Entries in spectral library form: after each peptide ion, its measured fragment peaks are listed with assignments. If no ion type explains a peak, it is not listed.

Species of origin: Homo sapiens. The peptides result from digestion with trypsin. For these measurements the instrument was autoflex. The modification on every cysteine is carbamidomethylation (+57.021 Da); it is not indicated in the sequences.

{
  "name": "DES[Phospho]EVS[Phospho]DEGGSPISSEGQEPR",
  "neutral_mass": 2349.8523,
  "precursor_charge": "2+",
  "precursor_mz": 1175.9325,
  "mass": [272.1732, 401.2144, 443.1400, 541.1209, 586.2902, 640.1832, 715.3286, 802.3716, 856.8881, 872.3868, 889.4006, 953.2795, 1045.3945, 1051.2592, 1099.5358, 1109.4135, 1126.9327, 1154.3668, 1167.4082, 1186.5729, 1243.5887, 1462.4425],
  "height": [10, 8, 31, 15, 46, 23, 14, 44, 8, 8, 100, 30, 8, 6, 49, 7, 27, 11, 7, 13, 16, 8],
  "label": ["y2", "y3", "b4-98", "b4", "y5", "b5", "y6", "y7", "y17-98^2", "y8-17", "y8", "b8-98", "y19-17^2", "b8", "y10", "y20-18^2", "prec-98^2", "b11-98", "prec-17^2", "y11", "y12", "b13"]
}
Posterior probability: 0.99

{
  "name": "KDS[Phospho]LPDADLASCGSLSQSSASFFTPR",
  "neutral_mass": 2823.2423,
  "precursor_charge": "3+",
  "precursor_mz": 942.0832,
  "mass": [272.1723, 373.2153, 520.2853, 524.2128, 664.3367, 667.3496, 700.3143, 740.7916, 754.3869, 797.3355, 805.8535, 807.3311, 825.4237, 840.3465, 849.3566, 895.3965, 912.4572, 913.3828, 936.0857, 936.4178, 948.3871, 956.9011, 999.4946, 1026.9198, 1035.4452, 1070.4584, 1106.4780, 1107.4780, 1127.5428, 1152.9785, 1196.5588, 1214.5916, 1226.5093, 1277.0394],
  "height": [75, 72, 78, 17, 29, 77, 24, 31, 93, 32, 14, 32, 73, 23, 36, 14, 62, 23, 17, 62, 20, 33, 100, 42, 13, 18, 23, 24, 60, 24, 14, 28, 27, 22],
  "label": ["y2", "y3", "y4", "b4", "y12^2", "y5", "b14-98^2", "b14-17^2", "y6", "b15-17^2", "b15^2", "b7", "y7", "b16-18^2", "b16^2", "y17^2", "y8", "b17^2", "prec-18^3", "prec-17^3", "b18-17^2", "b18^2", "y9", "b20-18^2", "b9", "b21-18^2", "b10", "b10 M+1", "y10", "b22^2", "y11-18", "y11", "b23^2", "b24^2"]
}
Posterior probability: 0.98

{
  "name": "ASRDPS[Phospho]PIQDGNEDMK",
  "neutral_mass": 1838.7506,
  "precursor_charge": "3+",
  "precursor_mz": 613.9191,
  "mass": [347.1674, 393.1737, 403.7059, 416.1409, 430.2034, 459.6834, 460.1768, 467.7342, 468.6873, 522.2252, 525.2544, 573.7531, 574.2379, 581.2612, 596.2767, 636.2543, 656.7897, 693.2852, 790.3056, 791.2833, 806.4086, 808.3057, 841.3406, 876.3882, 904.3887, 919.3351, 936.3673, 1049.4449, 1049.4741],
  "height": [54, 4, 22, 6, 14, 20, 18, 22, 25, 6, 8, 11, 5, 97, 62, 7, 5, 35, 5, 8, 64, 100, 6, 8, 19, 40, 86, 10, 4],
  "label": ["b7-98^2", "y3", "b8-98^2", "int DGNE", "b4", "y8-18^2", "y8-17^2", "b9-98^2", "y8^2", "y4", "b10-98^2", "y10^2", "b10^2", "prec-98^3", "b6-98", "y5", "y12-98^2", "y6", "y7-18", "y7-17", "b8-98", "y7", "y14^2", "a8", "b8", "y8-17", "y8", "y9", "b10-98"]
}
Posterior probability: 0.99

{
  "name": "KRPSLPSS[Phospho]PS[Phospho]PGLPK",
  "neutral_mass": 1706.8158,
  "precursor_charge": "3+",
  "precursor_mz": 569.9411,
  "mass": [244.1651, 291.6867, 418.2483, 422.6947, 451.2691, 511.3227, 514.7479, 515.7484, 537.2839, 537.6193, 550.2680, 563.7323, 564.2344, 564.2659, 565.3449, 582.3685, 599.2520, 627.3138, 677.4033, 683.8507, 775.3860, 835.4768, 942.3798],
  "height": [39, 22, 16, 31, 17, 54, 28, 38, 68, 83, 45, 61, 63, 33, 26, 100, 17, 17, 17, 34, 22, 94, 23],
  "label": ["y2", "b5^2", "b8-98^2", "y8-98^2", "b4-18", "y5", "y10-98^2", "b9^2", "prec-98^3", "prec-98^3 M+1", "b10-98^2", "y10^2", "y10^2 M+1", "prec-17^3", "b5-17", "b5", "b10^2", "b12-98^2", "y7-98", "b13-98^2", "y7", "b8-98", "y8"]
}
Posterior probability: 0.90
Also possible: KRPSLPS[Phospho]SPS[Phospho]PGLPK	0.05